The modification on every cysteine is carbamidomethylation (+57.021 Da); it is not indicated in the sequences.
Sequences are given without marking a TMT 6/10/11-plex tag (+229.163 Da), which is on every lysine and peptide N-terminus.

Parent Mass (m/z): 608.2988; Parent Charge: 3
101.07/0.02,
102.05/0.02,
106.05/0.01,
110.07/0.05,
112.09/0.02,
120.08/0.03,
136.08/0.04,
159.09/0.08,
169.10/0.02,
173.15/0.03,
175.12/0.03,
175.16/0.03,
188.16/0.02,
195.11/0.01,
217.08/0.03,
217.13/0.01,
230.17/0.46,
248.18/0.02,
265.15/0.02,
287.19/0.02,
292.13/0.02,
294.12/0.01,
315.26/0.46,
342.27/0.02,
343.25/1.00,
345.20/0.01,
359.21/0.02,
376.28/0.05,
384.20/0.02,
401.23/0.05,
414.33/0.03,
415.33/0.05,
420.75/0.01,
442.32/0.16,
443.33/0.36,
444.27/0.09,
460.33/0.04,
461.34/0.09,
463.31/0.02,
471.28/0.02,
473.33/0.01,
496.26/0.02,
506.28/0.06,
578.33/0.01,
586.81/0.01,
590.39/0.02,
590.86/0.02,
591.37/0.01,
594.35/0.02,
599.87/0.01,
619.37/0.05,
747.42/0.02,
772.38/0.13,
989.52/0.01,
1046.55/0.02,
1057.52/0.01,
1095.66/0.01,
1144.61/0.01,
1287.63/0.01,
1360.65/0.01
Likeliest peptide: EFIQGQGGWENLES 90%
Mass error: +0.5 ppm | Explained intensity: 21% | Bonds covered: 7 of 13 | Protein match: Bcl-2-like protein 15 (BCL2L15, Q5TBC7) | Position in protein: 150-163 | Taxon: Homo sapiens | Measured neutral mass: 1821.875 Da
Interpreted peaks:
- tag ion, 230.17
- imm W, 159.09
- b(2), 506.28
- b(3), 619.37
- imm F, 120.08
- y(2)-H2O, 217.08
- b(1), 359.21
- imm E, 102.05
- b(4), 747.42
- b(8), 1046.55
- imm Q, 101.07
- y(1), 106.05
- b(7), 989.52
- a(3), 591.37

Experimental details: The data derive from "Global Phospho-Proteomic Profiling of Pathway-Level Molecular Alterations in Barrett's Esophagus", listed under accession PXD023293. This sample is of Homo sapiens origin. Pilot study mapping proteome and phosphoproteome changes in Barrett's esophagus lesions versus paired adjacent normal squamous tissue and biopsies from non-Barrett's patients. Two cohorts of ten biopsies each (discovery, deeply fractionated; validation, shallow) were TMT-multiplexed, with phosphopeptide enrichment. Recorded for this sample: material: esophageal biopsy; multiplexed: Barrett's esophagus, paired adjacent normal and non-Barrett's control biopsies. Digestion of the proteins employed trypsin. Instrument for these spectra: Q Exactive HF-X. Processing: isotope clusters collapsed and converted to charge 1; other peaks left as measured.